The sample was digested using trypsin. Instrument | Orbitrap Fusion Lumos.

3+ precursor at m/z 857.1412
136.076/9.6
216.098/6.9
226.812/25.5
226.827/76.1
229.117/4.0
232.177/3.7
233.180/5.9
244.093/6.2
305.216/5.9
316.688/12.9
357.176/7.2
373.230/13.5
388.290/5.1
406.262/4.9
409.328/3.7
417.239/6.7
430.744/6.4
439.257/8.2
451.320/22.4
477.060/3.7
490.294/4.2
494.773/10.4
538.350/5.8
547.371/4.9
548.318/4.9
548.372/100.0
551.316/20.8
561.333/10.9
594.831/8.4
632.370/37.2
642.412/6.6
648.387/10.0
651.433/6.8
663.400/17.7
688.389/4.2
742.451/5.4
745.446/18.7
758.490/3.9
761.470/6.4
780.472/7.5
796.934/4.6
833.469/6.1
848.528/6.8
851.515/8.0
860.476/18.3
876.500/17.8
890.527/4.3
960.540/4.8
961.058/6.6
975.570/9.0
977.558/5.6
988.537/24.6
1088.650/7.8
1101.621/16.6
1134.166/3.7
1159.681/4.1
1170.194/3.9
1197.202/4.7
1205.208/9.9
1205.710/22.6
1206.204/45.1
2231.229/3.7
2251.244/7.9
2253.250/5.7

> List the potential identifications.
[TMTpro]-GQAALDQLYSQLSNLDPK[TMTpro] [0.99]

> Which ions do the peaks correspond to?
451.320 (y1), 548.372 (y2), 663.400 (y3), 890.527 (y5), 977.558 (y6), 490.294 (b2), 561.333 (b3), 632.370 (b4), 745.446 (b5), 860.476 (b6), 988.537 (b7), 1101.621 (b8), 960.540 (y6-NH3), 357.176 (internal LDQ), 136.076 (immonium Y), 305.216 (intact tag)

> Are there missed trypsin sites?
No.

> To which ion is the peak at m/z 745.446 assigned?
Identity of m/z 745.446: b5 - the first 5 residues (GQAAL), charge 1+.

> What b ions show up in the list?
b2, b3, b4, b5, b6, b7 and b8.

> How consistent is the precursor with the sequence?
The m/z calculates to 857.1421, so the error is -1.0 ppm.